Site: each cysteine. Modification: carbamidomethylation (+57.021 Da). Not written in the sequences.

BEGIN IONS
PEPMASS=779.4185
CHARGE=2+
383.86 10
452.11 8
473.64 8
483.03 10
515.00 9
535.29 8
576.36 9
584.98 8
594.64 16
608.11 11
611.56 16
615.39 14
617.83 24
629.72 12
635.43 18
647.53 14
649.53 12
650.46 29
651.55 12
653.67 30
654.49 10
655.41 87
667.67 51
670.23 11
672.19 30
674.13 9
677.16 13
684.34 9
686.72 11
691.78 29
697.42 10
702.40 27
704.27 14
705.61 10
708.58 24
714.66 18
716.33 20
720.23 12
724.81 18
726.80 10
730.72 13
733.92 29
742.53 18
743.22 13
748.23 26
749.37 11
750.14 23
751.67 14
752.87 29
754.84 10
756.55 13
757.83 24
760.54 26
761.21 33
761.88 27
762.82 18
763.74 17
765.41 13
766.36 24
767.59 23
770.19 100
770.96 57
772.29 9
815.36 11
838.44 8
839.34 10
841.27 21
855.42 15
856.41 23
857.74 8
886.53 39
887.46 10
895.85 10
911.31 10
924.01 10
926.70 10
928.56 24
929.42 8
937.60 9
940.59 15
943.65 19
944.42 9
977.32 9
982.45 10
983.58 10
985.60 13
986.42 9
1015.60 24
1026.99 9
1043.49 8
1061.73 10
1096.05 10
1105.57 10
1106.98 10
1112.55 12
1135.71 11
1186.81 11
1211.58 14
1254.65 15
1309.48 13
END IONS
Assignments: 615.39 [y5], 702.40 [y6], 815.36 [y7], 886.53 [y8], 985.60 [y9], 672.19 [b6], 856.41 [b8], 943.65 [b9], 838.44 [b8-H2O], 655.41 [y12^2 or b6-NH3], 770.19 [p-H2O^2], 887.46 [y8 M+1], 986.42 [y9 M+1]
Candidate: FTPNLVAISQQDPK
Confidence: confident, 99%
Modifications: none; Elemental formula: C70H112N18O22; Calculated monoisotopic mass: 1556.8199 Da; Mass error: +1.7 ppm; Bond coverage: 5 of 13; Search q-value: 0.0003; From protein: At4g15545-like C-terminal domain-containing protein (KP509_30G014900, A0A8T2R095); Organism: Ceratopteris richardii; Precursor neutral mass: 1556.822 Da; Order not fixed by the main ion series: F1-L5, Q10-K14

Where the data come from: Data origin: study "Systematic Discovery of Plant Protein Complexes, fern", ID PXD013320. Source organism: Ceratopteris richardii. Conditions of this sample: run type: fraction series; material: frond extract; extract: native extract, size exclusion chromatography. Enzyme: trypsin. Measurements were performed with Orbitrap Fusion as the instrument. Low-resolution MS/MS; allow 0.5 m/z on fragment masses.